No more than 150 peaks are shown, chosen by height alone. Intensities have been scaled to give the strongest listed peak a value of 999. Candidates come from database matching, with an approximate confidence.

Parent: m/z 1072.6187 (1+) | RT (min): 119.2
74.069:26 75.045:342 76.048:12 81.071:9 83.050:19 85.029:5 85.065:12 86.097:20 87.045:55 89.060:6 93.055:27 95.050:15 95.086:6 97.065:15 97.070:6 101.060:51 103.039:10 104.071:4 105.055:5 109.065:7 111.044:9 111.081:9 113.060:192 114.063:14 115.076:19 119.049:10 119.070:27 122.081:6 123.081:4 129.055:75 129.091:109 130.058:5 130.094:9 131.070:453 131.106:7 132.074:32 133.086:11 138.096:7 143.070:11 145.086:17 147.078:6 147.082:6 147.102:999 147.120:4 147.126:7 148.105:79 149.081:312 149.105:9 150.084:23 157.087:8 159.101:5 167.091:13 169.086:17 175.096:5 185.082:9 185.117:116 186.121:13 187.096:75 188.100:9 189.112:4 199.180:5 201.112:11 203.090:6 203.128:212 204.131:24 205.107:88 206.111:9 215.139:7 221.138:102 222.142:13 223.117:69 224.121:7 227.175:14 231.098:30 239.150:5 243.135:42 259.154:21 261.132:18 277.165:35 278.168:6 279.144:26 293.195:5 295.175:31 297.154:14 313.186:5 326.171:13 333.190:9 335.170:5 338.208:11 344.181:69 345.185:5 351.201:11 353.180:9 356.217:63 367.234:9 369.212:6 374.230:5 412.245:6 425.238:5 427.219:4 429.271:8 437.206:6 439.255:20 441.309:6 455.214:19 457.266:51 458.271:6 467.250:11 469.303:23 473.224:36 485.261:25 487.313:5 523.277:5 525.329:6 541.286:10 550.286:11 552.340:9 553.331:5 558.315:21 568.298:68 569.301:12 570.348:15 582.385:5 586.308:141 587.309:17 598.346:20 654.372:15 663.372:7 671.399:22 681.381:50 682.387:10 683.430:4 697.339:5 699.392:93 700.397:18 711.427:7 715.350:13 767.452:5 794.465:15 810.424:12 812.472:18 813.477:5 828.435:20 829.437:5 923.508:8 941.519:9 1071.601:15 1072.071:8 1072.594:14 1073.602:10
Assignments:
ion	m/z
y3	374.23
y4	487.31
b2	231.10
b3	344.18
b4	457.27
b5	586.31
b6	699.39
b7	812.47
b8	941.52
y2-H2O	243.14
y3-H2O	356.22
y4-H2O	469.30
y5-H2O	598.35
y6-H2O	711.43
b4-H2O	439.26
b5-H2O	568.30
b6-H2O	681.38
b7-H2O	794.47
b8-H2O	923.51
a4	429.27
a5	558.32
a6	671.40
immonium L/I	86.10
b3 isotope	345.19
b4 isotope	458.27
b5-H2O isotope	569.30
b5 isotope	587.31
b6-H2O isotope	682.39
b6 isotope	700.40
b7 isotope	813.48
Sequence: TEILEILEI
Chance of being right: 0.90
Formula: C49H85N9O17
Calculated monoisotopic mass: 1071.6063 Da
Bond coverage: 7 of 8
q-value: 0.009
From protein: Conserved oligomeric Golgi complex subunit 8 (COG8, Q96MW5)
Residues: 150-158
Protein's organism: Homo sapiens
Order not fixed by the main ion series: T1-E2

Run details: The sample under study is from Homo sapiens. The sample: strain: HMy2.C1R transfected with HLA-B*40:02; material: B lymphoblastoid cells; extract: HLA class I-bound peptides (W6/32 immunoaffinity, acid elution). Digestion protocol: none (no protease). Fragmentation: HCD; instrument: Q Exactive.